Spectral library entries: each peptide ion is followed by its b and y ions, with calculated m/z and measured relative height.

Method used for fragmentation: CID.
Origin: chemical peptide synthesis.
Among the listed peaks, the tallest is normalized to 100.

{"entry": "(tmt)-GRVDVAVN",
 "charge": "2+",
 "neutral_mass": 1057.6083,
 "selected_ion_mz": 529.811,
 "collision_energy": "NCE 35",
 "Mz": [232.129, 303.166, 329.198, 378.732, 402.235, 414.250, 443.293, 463.785, 517.262, 657.388, 756.457, 827.494, 926.562],
 "y": [3, 1, 68, 11, 2, 30, 3, 100, 2, 7, 2, 7, 10],
 "label": ["y2", "y3", "b4^2", "b5^2", "y4", "b6^2", "b2", "b7^2", "y5", "b4", "b5", "b6", "b7"]}

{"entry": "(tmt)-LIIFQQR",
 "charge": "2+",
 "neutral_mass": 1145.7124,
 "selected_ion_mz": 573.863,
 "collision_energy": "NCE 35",
 "Mz": [175.119, 303.178, 343.254, 431.236, 456.338, 569.422, 578.305, 691.389, 716.491, 804.473, 844.549, 972.608],
 "y": [9, 4, 54, 5, 100, 2, 3, 44, 40, 73, 36, 20],
 "label": ["y1", "y2", "b1", "y3", "b2", "b3", "y4", "y5", "b4", "y6", "b5", "b6"]}

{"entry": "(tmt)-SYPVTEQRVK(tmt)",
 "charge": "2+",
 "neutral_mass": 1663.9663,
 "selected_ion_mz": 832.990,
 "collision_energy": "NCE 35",
 "Mz": [317.202, 376.276, 444.777, 475.344, 480.266, 495.301, 577.318, 593.361, 595.822, 631.445, 645.356, 674.893, 676.387, 759.504, 777.434, 888.546, 906.477, 989.594, 1034.536, 1088.662, 1185.715, 1190.637, 1289.705, 1348.779],
 "y": [18, 17, 2, 12, 41, 2, 7, 16, 24, 13, 7, 30, 19, 91, 10, 17, 46, 15, 5, 5, 100, 9, 11, 15],
 "label": ["b1", "y1", "y5^2", "y2", "b2", "y6^2", "b3", "y8^2", "b8^2", "y3", "b9^2", "y9^2", "b4", "y4", "b5", "y5", "b6", "y6", "b7", "y7", "y8", "b8", "b9", "y9"]}

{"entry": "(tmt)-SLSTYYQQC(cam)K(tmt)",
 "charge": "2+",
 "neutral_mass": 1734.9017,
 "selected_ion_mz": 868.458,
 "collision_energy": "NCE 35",
 "Mz": [317.202, 376.276, 430.286, 517.318, 536.306, 610.303, 618.366, 653.819, 664.365, 781.429, 792.424, 944.493, 955.487, 1072.551, 1118.550, 1200.610, 1219.598, 1306.630, 1360.641, 1419.714],
 "y": [34, 37, 32, 56, 57, 1, 42, 1, 58, 85, 65, 58, 100, 49, 54, 34, 52, 88, 24, 29],
 "label": ["b1", "y1", "b2", "b3", "y2", "y7^2", "b4", "y8^2", "y3", "b5", "y4", "b6", "y5", "b7", "y6", "b8", "y7", "y8", "b9", "y9"]}

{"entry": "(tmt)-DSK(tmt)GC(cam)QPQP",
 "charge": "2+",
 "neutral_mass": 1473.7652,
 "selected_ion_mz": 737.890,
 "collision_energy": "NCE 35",
 "Mz": [341.182, 345.197, 503.773, 522.279, 567.802, 616.329, 680.358, 686.293, 1006.539, 1130.583, 1134.598],
 "y": [2, 7, 2, 1, 10, 6, 100, 2, 1, 6, 11],
 "label": ["y3", "b1", "b5^2", "y7^2", "b6^2", "b7^2", "b8^2", "y6", "b5", "y8", "b6"]}

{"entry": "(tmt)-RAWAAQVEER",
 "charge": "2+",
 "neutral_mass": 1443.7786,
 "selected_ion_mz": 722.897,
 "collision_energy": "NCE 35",
 "Mz": [304.162, 386.271, 393.235, 433.204, 457.308, 506.798, 532.273, 571.319, 635.841, 643.388, 660.331, 731.368, 785.462, 802.405, 913.521, 988.485, 1012.589, 1059.522, 1141.632, 1270.674],
 "y": [57, 14, 1, 2, 15, 7, 3, 21, 35, 7, 4, 5, 5, 7, 11, 17, 10, 47, 100, 50],
 "label": ["y2", "b1", "b5^2", "y3", "b2", "b7^2", "y4", "b8^2", "b9^2", "b3", "y5", "y6", "b5", "y7", "b6", "y8", "b7", "y9", "b8", "b9"]}

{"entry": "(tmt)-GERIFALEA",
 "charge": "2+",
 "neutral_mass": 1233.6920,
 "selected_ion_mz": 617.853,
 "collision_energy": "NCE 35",
 "Mz": [287.192, 332.182, 343.213, 403.219, 416.234, 452.266, 508.808, 550.287, 572.335, 573.329, 685.419, 819.472, 832.488, 903.525, 1016.609],
 "y": [1, 1, 2, 3, 9, 15, 21, 1, 4, 100, 1, 5, 2, 6, 6],
 "label": ["b1", "y3", "b4^2", "y4", "b2", "b6^2", "b7^2", "y5", "b3", "b8^2", "b4", "y7", "b5", "b6", "b7"]}

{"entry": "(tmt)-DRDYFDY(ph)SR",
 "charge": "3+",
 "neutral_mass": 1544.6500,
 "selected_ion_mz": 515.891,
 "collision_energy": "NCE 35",
 "Mz": [175.119, 251.153, 262.151, 308.666, 310.607, 345.197, 384.142, 390.198, 463.732, 465.673, 501.298, 505.181, 521.246, 601.237, 616.325, 620.208, 642.760, 686.276, 767.276, 779.389, 930.339, 1045.366],
 "y": [6, 14, 3, 100, 2, 16, 5, 37, 19, 2, 18, 56, 28, 16, 3, 40, 21, 27, 33, 2, 22, 3],
 "label": ["y1", "b2^2", "y2", "b3^2", "y4^2", "b1", "y5^2", "b4^2", "b5^2", "y6^2", "b2", "y3", "b6^2", "y8^2", "b3", "y4", "b7^2", "b8^2", "y5", "b4", "y6", "y7"]}

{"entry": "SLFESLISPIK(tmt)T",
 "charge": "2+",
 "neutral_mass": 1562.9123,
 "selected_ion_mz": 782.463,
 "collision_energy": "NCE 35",
 "Mz": [348.192, 477.234, 544.350, 564.266, 590.407, 608.871, 677.350, 682.405, 687.460, 722.934, 738.947, 774.492, 790.435, 877.467, 887.576, 974.519, 1000.660, 1087.603],
 "y": [2, 14, 1, 3, 4, 1, 39, 6, 100, 51, 3, 91, 11, 35, 50, 1, 6, 10],
 "label": ["b3", "b4", "y8^2", "b5", "y3", "y9^2", "b6", "y10^2", "y4", "b11^2", "y11^2", "y5", "b7", "b8", "y6", "b9", "y7", "b10"]}

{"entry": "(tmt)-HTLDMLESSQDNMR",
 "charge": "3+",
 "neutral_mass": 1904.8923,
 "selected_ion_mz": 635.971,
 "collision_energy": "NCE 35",
 "Mz": [291.184, 306.159, 332.148, 348.698, 367.229, 375.664, 414.218, 419.180, 420.202, 468.277, 470.760, 483.701, 535.229, 540.243, 578.797, 581.361, 605.763, 622.313, 663.288, 686.342, 696.388, 719.819, 743.856, 750.320, 800.877, 827.428, 837.352, 866.398, 940.512, 966.395, 1069.555, 1079.479, 1156.587],
 "y": [1, 4, 2, 15, 3, 2, 31, 7, 6, 2, 33, 3, 100, 6, 36, 5, 10, 11, 27, 15, 11, 2, 9, 21, 7, 15, 39, 14, 7, 20, 3, 2, 2],
 "label": ["b3^2", "y2", "y5^2", "b4^2", "b1", "y6^2", "b5^2", "y7^2", "y3", "b2", "b6^2", "y8^2", "y4", "y9^2", "b8^2", "b3", "y10^2", "b9^2", "y5", "b10^2", "b4", "y12^2", "b11^2", "y6", "b12^2", "b5", "y7", "b13^2", "b6", "y8", "b7", "y9", "b8"]}

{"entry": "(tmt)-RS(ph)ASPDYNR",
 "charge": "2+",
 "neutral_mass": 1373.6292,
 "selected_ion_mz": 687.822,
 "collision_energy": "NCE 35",
 "Mz": [289.162, 356.173, 376.172, 386.271, 404.699, 452.225, 462.213, 543.745, 553.270, 567.252, 600.766, 624.307, 664.305, 711.339, 751.337, 808.392, 822.374, 923.419, 989.372, 1086.482, 1200.525],
 "y": [2, 1, 4, 14, 2, 100, 3, 1, 1, 3, 6, 33, 40, 5, 6, 4, 10, 63, 6, 2, 6],
 "label": ["y2", "b4^2", "y6^2", "b1", "b5^2", "y3", "b6^2", "b7^2", "b2", "y4", "b8^2", "b3", "y5", "b4", "y6", "b5", "y7", "b6", "y8", "b7", "b8"]}